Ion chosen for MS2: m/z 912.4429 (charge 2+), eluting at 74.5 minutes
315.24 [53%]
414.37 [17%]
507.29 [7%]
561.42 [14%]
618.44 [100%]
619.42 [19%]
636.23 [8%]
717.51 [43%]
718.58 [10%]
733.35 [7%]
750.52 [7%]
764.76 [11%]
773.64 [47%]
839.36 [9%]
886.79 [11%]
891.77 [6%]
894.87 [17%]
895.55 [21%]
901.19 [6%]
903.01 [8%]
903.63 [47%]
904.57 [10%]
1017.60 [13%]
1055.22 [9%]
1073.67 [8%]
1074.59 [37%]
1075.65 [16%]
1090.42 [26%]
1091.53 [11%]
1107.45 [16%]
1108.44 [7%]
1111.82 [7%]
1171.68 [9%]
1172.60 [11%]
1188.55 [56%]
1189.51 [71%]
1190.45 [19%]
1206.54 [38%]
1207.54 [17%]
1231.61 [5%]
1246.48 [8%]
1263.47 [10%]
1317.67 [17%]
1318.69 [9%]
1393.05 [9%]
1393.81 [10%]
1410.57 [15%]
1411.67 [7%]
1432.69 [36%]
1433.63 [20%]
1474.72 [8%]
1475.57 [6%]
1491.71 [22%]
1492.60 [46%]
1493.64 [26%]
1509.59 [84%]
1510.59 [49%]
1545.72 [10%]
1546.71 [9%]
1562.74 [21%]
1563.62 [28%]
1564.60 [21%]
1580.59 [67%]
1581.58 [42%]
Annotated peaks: 315.24 [y_3]; 414.37 [y_4]; 561.42 [y_5]; 618.44 [y_6]; 717.51 [y_7]; 1017.60 [y_9]; 1074.59 [y_10]; 1188.55 [y_11]; 1317.67 [y_12]; 1432.69 [y_13]; 1545.72 [y_14]; 773.64 [y_14²⁺]; 507.29 [b_4]; 636.23 [b_5]; 750.52 [b_6]; 1107.45 [b_9]; 1206.54 [b_10]; 1263.47 [b_11]; 1410.57 [b_12]; 1509.59 [b_13]; 1580.59 [b_14]; 1171.68 [y_11-NH3]; 733.35 [b_6-NH3]; 1090.42 [b_9-NH3]; 1189.51 [b_10-NH3]; 1246.48 [b_11-NH3]; 1491.71 [b_13-H2O]; 1562.74 [b_14-H2O]; 1563.62 [b_14-NH3]; 619.42 [y_6+i]; 718.58 [y_7+i]; 1075.65 [y_10+i]; 1091.53 [b_9-NH3+i]; 1108.44 [b_9+i]; 1190.45 [b_10-NH3+i]; 1207.54 [b_10+i]; 1318.69 [y_12+i]; 1411.67 [b_12+i]; 1433.63 [y_13+i]; 1510.59 [b_13+i]; 1546.71 [y_14+i]; 1564.60 [b_14-NH3+i]; 1581.58 [b_14+i]
Proposed sequence: FMIDENGNWVGFVAPK
Certainty: 0.99
Bond coverage: 12 of 15; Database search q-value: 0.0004

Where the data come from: Sample: Bacteroides thetaiotaomicron. Experimental condition: strain: 3731. Proteins were subjected to digestion with trypsin. Instrument: LTQ Orbitrap Classic; fragmentation: CID. Fragments were measured at unit resolution, so match them within 0.5 m/z.